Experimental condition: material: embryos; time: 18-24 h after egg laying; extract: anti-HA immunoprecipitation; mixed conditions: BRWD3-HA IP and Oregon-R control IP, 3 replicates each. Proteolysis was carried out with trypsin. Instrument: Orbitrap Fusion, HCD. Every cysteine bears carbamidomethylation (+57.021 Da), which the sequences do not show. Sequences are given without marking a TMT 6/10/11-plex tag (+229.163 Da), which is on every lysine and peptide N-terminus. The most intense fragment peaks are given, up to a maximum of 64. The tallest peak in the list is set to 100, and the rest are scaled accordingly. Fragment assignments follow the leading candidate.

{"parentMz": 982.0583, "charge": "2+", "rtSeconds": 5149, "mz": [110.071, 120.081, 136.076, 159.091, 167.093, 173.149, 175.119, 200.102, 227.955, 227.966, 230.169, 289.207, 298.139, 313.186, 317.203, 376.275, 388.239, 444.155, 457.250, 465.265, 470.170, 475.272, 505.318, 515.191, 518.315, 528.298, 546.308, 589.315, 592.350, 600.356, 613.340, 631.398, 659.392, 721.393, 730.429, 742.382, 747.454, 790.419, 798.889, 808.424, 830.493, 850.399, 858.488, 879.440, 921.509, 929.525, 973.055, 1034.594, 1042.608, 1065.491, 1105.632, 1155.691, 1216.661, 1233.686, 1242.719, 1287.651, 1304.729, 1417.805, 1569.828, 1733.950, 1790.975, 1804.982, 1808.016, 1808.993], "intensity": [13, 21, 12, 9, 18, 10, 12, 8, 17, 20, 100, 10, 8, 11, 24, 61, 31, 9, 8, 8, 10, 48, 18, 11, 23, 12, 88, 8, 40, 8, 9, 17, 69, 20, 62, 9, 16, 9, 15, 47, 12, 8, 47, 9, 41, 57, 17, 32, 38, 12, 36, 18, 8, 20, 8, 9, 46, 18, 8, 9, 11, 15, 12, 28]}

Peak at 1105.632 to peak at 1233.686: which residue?
The spacing of 128.054 matches glutamine (Q), whose residue mass is 128.059.

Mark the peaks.
int(AQ) = 200.102, intact tag = 230.169, a1 = 289.207, int(IAQ) = 313.186, b1 = 317.203, y1 = 376.275, b2 = 388.239, b3 = 475.272, y2 = 505.318, a4 = 518.315, b4-H2O = 528.298, b4 = 546.308, y3 = 592.350, a5 = 631.398, b5 = 659.392, y4 = 721.393, b6 = 730.429, y5-H2O = 790.419, y5 = 808.424, a7 = 830.493, b7 = 858.488, y6 = 921.509, b8 = 929.525, precursor-H2O^2+ = 973.055, y7 = 1034.594, b9 = 1042.608, y8 = 1105.632, b10 = 1155.691, y9-NH3 = 1216.661, y9 = 1233.686, b11 = 1242.719, y10 = 1304.729, y11 = 1417.805, b14-H2O = 1569.828

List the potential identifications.
SASAIAQALLSESEK
Confidence in the match: 0.99